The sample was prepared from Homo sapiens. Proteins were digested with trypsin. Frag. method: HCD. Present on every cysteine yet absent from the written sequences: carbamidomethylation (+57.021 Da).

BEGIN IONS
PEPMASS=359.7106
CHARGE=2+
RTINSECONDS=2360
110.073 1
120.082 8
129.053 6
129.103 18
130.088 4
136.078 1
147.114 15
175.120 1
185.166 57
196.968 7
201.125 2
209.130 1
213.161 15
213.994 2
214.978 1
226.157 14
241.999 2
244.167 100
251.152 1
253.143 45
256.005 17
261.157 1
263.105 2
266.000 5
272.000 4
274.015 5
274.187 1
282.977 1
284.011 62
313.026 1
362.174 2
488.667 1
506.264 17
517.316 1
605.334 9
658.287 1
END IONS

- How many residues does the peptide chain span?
  The peptide has 6 residues.

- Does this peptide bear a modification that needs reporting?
  The answer is no.

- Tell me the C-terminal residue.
  Lysine (K)

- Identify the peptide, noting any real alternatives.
  LVFDPK, probable

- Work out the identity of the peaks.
  120.08 immonium F, 129.10 y1-H2O, 130.09 y1-NH3, 147.11 y1, 185.17 a2, 213.16 b2, 226.16 y2-H2O, 244.17 y2, 263.11 internal FD, 362.17 internal VFD, 506.26 y4, 605.33 y5

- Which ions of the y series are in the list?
  y1, y2, y4 and y5.

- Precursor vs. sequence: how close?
  Calculated m/z: 359.7103; error: +0.7 ppm.

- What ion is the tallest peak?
  Ion: y2. m/z: 244.167. Corresponds to the last 2 residues (PK), charge 1+.